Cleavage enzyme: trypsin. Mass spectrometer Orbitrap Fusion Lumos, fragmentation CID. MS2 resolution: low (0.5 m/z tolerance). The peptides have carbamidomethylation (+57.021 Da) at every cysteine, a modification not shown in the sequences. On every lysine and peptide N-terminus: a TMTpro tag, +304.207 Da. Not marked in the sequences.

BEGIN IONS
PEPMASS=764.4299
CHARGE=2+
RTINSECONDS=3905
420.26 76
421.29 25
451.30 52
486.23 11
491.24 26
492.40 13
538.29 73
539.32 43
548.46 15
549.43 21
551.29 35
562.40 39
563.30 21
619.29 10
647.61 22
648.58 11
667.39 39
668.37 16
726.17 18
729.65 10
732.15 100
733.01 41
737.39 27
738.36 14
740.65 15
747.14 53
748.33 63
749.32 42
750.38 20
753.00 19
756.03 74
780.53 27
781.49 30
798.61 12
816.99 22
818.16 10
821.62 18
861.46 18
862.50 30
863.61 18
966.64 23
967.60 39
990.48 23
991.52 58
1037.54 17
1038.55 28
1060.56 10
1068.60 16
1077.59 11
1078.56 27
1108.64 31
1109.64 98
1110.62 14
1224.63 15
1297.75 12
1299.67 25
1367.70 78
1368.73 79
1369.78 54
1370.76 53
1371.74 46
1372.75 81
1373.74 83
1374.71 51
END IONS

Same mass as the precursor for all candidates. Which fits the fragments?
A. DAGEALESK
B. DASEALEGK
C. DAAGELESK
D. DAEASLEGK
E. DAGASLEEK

Choose C, DAAGELESK. Looking at matched b and y ions, we get 13 for A, 8 for B, 15 for C, 7 for D and 8 for E.

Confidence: 0.99
Labelled peaks: [(420.26, "b1"), (421.29, "b1 iso1"), (451.30, "y1"), (491.24, "b2"), (538.29, "y2"), (562.40, "b3"), (619.29, "b4"), (667.39, "y3"), (668.37, "y3 iso1"), (748.33, "b5"), (780.53, "y4"), (861.46, "b6"), (966.64, "y6"), (990.48, "b7"), (1037.54, "y7"), (1077.59, "b8"), (1108.64, "y8")]